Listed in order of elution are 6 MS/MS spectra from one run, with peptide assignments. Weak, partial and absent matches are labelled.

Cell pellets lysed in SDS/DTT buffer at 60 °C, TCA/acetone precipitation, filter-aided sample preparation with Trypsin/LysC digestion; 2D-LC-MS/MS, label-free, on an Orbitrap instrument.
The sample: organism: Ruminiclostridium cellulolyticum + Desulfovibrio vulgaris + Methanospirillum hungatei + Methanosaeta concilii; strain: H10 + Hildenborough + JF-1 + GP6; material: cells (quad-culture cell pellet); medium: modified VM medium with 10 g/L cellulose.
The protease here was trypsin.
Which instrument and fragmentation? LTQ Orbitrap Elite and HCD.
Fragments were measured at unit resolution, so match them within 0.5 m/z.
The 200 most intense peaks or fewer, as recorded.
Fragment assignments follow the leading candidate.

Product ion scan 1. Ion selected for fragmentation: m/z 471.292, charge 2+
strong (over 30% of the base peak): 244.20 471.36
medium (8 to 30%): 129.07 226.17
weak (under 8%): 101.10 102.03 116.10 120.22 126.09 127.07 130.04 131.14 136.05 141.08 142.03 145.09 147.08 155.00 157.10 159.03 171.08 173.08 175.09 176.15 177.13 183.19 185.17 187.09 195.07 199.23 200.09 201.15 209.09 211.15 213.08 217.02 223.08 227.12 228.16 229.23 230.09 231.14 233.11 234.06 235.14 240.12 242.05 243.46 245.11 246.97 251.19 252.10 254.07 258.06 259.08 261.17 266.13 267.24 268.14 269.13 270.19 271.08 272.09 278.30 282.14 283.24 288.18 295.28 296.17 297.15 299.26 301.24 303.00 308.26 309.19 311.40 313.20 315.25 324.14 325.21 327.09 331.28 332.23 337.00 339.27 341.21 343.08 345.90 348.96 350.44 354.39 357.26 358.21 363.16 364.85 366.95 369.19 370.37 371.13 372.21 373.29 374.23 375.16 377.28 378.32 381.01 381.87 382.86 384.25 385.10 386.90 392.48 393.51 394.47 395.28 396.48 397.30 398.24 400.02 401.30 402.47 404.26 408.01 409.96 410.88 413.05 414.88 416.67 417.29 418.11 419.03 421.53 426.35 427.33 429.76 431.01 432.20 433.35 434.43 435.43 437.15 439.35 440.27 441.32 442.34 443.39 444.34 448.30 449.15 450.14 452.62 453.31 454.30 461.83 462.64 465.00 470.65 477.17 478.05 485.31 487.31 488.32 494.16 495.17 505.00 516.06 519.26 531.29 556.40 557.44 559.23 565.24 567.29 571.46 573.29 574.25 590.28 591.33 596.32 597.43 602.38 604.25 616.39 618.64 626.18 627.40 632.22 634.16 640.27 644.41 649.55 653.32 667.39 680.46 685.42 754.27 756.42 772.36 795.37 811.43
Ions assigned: 244.20 [y2 or b2], 129.07 [y1-H2O], 226.17 [b2-H2O or y2-H2O], 461.83 [prec-H2O++], 147.08 [y1]
Ranked matches:
  KDLNLIPK at M+1: 25%
  other: 75%

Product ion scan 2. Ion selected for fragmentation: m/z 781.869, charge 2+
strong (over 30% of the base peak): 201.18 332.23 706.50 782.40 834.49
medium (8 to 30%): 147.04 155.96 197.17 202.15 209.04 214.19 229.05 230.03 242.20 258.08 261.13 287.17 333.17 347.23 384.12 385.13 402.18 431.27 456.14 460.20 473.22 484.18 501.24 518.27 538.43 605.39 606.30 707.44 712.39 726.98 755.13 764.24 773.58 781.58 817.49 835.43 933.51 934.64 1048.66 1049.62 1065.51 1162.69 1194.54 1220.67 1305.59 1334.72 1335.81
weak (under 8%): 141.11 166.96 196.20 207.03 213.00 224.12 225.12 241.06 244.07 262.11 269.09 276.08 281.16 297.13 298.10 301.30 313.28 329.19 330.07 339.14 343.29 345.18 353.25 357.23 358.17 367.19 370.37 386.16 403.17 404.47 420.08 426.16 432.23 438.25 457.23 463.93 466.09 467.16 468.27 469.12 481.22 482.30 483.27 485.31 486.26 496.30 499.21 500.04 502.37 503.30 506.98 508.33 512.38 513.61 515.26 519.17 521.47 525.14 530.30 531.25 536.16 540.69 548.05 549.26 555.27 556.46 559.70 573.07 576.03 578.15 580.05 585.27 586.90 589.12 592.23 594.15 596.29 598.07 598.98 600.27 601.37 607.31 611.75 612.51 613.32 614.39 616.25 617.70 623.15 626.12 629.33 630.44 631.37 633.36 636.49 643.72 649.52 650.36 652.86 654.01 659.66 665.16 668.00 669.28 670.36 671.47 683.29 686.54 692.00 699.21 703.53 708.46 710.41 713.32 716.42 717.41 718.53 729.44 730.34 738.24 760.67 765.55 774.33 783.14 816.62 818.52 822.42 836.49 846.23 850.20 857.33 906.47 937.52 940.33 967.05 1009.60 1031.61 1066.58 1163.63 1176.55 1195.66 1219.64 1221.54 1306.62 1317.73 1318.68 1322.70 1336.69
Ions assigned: 201.18 [a2], 834.49 [y8], 706.50 [y7], 332.23 [y3], 707.44 [y7 isotope], 1334.72 [y13], 835.43 [y8 isotope], 1335.81 [y13 isotope], 605.39 [y6], 933.51 [y9], 261.13 [y2], 229.05 [b2], 817.49 [y8-NH3], 501.24 [y5-NH3], 1162.69 [y11], 518.27 [y5], 1048.66 [y10], 147.04 [y1], 934.64 [y9 isotope], 384.12 [b4-NH3], 1049.62 [y10 isotope], 606.30 [y6 isotope], 712.39 [b7-NH3], 431.27 [y4], 1219.64 [y12], 515.26 [b5], 1163.63 [y11 isotope], 818.52 [y8-NH3 isotope], 713.32 [b7-NH3 isotope], 502.37 [y5-NH3 isotope], 613.32 [b6-NH3], 519.17 [y5 isotope], 729.44 [b7], 857.33 [b8]
Ranked matches:
  DIN[+0.9840]GNDVQTSSVANK: 55%
  DINGN[+0.9840]DVQTSSVANK: 40%

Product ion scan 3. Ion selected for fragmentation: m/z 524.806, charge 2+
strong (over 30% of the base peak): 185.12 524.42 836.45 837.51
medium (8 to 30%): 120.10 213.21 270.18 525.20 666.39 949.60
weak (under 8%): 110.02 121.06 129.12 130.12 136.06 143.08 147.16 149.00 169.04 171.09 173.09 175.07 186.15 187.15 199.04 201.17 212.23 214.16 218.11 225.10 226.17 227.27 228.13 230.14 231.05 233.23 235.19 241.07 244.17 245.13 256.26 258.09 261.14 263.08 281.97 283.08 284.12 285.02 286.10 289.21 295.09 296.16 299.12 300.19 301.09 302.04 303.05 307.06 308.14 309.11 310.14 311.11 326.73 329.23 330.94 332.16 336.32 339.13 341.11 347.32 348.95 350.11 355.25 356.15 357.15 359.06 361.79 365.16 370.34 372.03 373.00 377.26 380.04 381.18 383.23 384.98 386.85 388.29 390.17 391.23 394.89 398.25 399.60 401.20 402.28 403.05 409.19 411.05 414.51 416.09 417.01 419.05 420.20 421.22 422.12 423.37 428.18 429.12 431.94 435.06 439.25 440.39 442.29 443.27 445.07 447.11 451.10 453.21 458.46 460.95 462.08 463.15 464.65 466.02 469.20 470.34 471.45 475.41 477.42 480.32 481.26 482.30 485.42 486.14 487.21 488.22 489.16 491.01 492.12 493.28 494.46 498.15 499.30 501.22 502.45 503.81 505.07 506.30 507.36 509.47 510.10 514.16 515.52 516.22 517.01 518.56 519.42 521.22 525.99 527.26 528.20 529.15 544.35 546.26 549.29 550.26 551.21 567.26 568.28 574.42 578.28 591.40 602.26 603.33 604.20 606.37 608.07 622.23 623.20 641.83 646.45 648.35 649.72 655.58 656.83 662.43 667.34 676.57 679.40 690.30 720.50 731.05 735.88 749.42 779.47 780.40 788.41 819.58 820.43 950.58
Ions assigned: 836.45 [y7], 185.12 [a2], 837.51 [y7 isotope], 213.21 [b2], 666.39 [y5], 270.18 [b3], 949.60 [y8], 567.26 [y4], 439.25 [y3], 421.22 [y3-H2O], 310.14 [y2], 667.34 [y5 isotope], 129.12 [y1-H2O], 383.23 [b4], 779.47 [y6], 136.06 [immonium Y], 147.16 [y1], 950.58 [y8 isotope], 550.26 [y4-NH3], 482.30 [b5], 780.40 [y6 isotope], 568.28 [y4 isotope], 440.39 [y3 isotope], 422.12 [y3-H2O isotope]
Ranked matches:
  VIGIVQQ[+0.9840]YK: 80%
  VIGIVQ[+0.9840]QYK: 20%

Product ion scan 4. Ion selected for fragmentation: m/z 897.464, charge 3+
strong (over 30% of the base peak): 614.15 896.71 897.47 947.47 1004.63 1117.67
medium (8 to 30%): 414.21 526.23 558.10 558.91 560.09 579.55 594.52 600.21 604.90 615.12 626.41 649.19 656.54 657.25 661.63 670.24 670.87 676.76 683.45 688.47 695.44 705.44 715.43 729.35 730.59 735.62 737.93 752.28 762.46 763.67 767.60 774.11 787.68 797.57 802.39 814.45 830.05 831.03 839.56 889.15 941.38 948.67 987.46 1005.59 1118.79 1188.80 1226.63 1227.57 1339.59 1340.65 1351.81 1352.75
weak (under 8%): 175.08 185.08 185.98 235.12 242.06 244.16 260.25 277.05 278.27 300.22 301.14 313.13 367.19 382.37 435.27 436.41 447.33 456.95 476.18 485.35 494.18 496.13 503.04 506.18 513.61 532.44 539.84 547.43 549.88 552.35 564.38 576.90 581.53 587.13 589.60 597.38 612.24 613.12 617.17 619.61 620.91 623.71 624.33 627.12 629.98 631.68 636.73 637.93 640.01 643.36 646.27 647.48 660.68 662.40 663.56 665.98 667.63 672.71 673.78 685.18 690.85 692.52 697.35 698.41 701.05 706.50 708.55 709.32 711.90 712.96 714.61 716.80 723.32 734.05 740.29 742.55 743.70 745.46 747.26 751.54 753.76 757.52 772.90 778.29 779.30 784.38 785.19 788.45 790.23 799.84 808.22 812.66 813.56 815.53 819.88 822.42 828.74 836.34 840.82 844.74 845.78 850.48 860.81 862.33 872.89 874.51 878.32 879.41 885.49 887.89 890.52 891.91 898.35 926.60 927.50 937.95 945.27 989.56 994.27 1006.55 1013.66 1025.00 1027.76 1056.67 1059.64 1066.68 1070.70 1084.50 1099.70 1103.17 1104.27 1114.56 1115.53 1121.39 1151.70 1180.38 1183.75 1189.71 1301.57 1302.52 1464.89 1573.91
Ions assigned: 1004.63 [y11], 614.15 [b11++], 947.47 [y10], 1117.67 [y12], 1005.59 [y11 isotope], 787.68 [b14++], 762.46 [y8], 1226.63 [b11], 1351.81 [y14], 1188.80 [y13], 814.45 [b7], 752.28 [b13++], 1118.79 [y12 isotope], 676.76 [y14++], 715.43 [b6], 1352.75 [y14 isotope], 1227.57 [b11 isotope], 1099.70 [y12-H2O], 927.50 [b8], 815.53 [b7 isotope], 1189.71 [y13 isotope], 485.35 [y5-H2O], 260.25 [y2], 1464.89 [y15], 1573.91 [b14], 697.35 [b6-H2O], 890.52 [y9]
Ranked matches:
  YN[+0.9840]HEAVVLNGQIYAIGGQTTGAATLK: 70%
  other: 30%

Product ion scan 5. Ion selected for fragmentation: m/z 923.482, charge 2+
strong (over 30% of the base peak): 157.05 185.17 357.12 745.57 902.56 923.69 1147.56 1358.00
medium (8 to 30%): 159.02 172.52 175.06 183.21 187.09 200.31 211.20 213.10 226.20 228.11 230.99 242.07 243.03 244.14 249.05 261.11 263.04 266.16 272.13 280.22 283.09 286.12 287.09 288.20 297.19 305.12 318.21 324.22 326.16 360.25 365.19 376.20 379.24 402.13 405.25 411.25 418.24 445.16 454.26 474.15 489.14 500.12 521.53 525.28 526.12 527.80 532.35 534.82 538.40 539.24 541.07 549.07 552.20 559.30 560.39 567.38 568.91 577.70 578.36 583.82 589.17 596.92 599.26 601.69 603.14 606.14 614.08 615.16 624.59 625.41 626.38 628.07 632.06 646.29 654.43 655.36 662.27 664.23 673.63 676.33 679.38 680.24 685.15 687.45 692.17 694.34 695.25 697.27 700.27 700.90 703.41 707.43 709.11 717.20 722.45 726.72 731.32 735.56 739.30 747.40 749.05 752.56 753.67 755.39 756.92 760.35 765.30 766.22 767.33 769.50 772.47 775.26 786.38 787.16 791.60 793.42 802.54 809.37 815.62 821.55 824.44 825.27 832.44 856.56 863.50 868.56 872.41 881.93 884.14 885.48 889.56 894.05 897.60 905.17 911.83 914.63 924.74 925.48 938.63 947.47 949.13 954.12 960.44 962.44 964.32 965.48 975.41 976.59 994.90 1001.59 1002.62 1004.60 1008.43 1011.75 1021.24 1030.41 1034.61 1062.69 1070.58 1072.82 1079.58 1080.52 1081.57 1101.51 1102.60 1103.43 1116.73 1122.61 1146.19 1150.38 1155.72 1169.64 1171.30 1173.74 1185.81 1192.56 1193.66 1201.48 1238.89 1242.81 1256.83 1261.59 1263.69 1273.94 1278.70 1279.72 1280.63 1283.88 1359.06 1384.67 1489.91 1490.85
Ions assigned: 157.05 [a2], 185.17 [b2], 745.57 [y14++], 357.12 [b4], 1192.56 [y11], 654.43 [b7], 454.26 [b5], 305.12 [y3], 1279.72 [y12], 1280.63 [y12 isotope], 1490.85 [y14 isotope], 567.38 [b6], 1489.91 [y14], 418.24 [y4], 914.63 [prec-H2O++], 626.38 [a7], 863.50 [y8], 1079.58 [y10], 1193.66 [y11 isotope], 655.36 [b7 isotope], 1080.52 [y10 isotope]
Ranked matches:
  AIGDPLSIDTKFVALGDN: 99%
Share of listed intensity explained: 18%

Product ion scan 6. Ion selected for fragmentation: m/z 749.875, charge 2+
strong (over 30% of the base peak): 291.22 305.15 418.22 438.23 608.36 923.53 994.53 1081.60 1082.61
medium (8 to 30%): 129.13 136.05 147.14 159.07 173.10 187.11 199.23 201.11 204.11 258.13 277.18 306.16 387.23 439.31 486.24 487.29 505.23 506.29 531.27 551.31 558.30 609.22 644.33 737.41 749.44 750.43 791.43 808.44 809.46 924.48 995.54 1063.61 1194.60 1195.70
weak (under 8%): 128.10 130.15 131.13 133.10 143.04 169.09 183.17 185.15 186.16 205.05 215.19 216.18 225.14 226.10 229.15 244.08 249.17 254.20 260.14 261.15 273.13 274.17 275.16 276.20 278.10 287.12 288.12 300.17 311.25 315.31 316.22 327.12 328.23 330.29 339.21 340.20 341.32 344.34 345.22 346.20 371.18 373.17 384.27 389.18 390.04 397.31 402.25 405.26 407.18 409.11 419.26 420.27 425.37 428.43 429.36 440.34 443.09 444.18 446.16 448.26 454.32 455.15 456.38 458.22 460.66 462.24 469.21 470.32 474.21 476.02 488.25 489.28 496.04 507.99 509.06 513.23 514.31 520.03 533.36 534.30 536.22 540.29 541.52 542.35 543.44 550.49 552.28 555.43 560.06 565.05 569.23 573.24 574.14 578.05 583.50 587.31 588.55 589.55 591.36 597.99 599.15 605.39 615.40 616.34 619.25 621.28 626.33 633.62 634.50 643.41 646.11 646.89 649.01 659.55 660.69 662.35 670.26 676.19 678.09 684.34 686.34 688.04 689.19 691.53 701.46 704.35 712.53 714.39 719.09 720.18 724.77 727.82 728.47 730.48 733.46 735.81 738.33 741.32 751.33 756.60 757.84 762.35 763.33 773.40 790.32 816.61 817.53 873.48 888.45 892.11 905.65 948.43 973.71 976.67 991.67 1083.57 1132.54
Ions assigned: 1081.60 [y11], 305.15 [b2], 923.53 [y9], 1082.61 [y11 isotope], 438.23 [y4], 994.53 [y10], 418.22 [b3], 608.36 [y6], 291.22 [y3], 808.44 [y8], 487.29 [b4-H2O], 737.41 [y7], 1194.60 [y12], 505.23 [b4], 204.11 [y2], 995.54 [y10 isotope], 924.48 [y9 isotope], 609.22 [y6 isotope], 129.13 [y1-H2O], 551.31 [y5], 136.05 [immonium Y], 147.14 [y1], 558.30 [b5-H2O], 1195.70 [y12 isotope], 277.18 [a2], 187.11 [y2-NH3], 1063.61 [y11-H2O], 809.46 [y8 isotope], 791.43 [y8-NH3], 439.31 [y4 isotope], 488.25 [b4-H2O isotope], 738.33 [y7 isotope], 287.12 [b2-H2O], 419.26 [b3 isotope], 552.28 [y5 isotope], 762.35 [b7], 948.43 [b9]
Ranked matches:
  [+27.9949]-YIISADAEGLFSGK: 80%
  other: 20%